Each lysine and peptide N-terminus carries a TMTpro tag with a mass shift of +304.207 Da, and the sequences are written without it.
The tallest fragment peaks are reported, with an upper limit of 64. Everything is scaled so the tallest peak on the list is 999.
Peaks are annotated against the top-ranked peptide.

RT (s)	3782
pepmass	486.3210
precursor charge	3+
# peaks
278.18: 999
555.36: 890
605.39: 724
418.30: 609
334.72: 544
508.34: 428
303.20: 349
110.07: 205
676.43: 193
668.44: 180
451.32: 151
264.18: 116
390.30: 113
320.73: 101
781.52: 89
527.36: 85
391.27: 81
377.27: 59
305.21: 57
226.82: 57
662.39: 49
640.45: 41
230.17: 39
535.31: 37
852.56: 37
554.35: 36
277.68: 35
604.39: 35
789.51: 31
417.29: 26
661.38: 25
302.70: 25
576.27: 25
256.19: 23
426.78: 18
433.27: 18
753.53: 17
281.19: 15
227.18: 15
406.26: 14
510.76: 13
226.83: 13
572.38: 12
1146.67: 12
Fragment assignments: 451.32 y(1) +K, 508.34 y(2) +G, 605.39 y(3) +P, 303.20 y(3)^2+, 676.43 y(4) +A, 789.51 y(5) +L, 418.30 b(1) +I, 555.36 b(2) +H, 278.18 b(2)^2+, 668.44 b(3) +L, 334.72 b(3)^2+, 781.52 b(4) +L, 391.27 b(4)^2+, 852.56 b(5) +A, 426.78 b(5)^2+, 390.30 a(1), 527.36 a(2), 640.45 a(3), 753.53 a(4), 227.18 int(LL), 110.07 immonium H, 305.21 tag ion
Candidates, best first:
1. IHLLAPGK: 0.99
Theoretical neutral mass: 1455.9423 Da | Mass error: -0.8 ppm | Share of listed intensity explained: 88% | Source protein: Uncharacterized protein (Bd0075, Q6MRK3) | Residues: 212-219 | Measured neutral mass: 1455.941 Da | Stretches of unproven order: none

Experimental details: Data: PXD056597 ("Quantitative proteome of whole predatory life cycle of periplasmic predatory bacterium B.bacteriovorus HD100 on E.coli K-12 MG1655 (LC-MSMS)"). The sample derives from Bdellovibrio bacteriovorus HD100. Sample conditions: strain: HD100 and K-12 MG1655; material: cell pellet; genotype: wild type; medium: Ca/HEPES buffer. enzyme=trypsin. Spectra from Orbitrap Fusion Lumos.